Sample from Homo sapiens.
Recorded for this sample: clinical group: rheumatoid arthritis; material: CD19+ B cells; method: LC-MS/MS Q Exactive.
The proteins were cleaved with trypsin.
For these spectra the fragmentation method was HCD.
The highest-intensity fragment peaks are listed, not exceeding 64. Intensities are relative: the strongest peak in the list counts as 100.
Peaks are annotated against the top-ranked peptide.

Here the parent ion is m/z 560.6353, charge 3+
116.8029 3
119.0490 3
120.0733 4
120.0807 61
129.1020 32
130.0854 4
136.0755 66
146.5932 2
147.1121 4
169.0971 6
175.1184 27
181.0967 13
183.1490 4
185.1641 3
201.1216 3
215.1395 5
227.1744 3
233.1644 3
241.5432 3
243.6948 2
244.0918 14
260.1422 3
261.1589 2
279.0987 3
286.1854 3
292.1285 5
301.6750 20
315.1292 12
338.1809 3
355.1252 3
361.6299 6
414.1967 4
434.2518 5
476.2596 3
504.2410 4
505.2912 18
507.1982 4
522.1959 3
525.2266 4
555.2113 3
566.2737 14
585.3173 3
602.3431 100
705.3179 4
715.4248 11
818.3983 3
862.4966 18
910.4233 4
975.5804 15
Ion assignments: 175.12 = y1, 434.25 = y3, 505.29 = y4, 602.34 = y5, 301.68 = y5(2+), 715.42 = y6, 862.50 = y7, 975.58 = y8, 292.13 = b2, 705.32 = b6, 818.40 = b7, 286.19 = y2-17, 585.32 = y5-17, 169.10 = int(PA), 233.16 = int(LF-28), 244.09 = int(QD), 260.14 = int(MK), 261.16 = int(LF), 315.13 = int(DQA), 414.20 = int(DQAV), 120.08 = F immonium, 136.08 = Y immonium
Interpretation: YQDQAVLFIPAMKR - very high
Molecular formula: C77H122N20O20S
Calculated monoisotopic mass: 1678.8865 Da
Precursor error: -1.4 ppm
Share of listed intensity explained: 74%
Bonds covered: 8 of 13
From protein: Platelet glycoprotein VI (GP6, Q9HCN6)
Residues: 67-80
Measured neutral mass: 1678.884 Da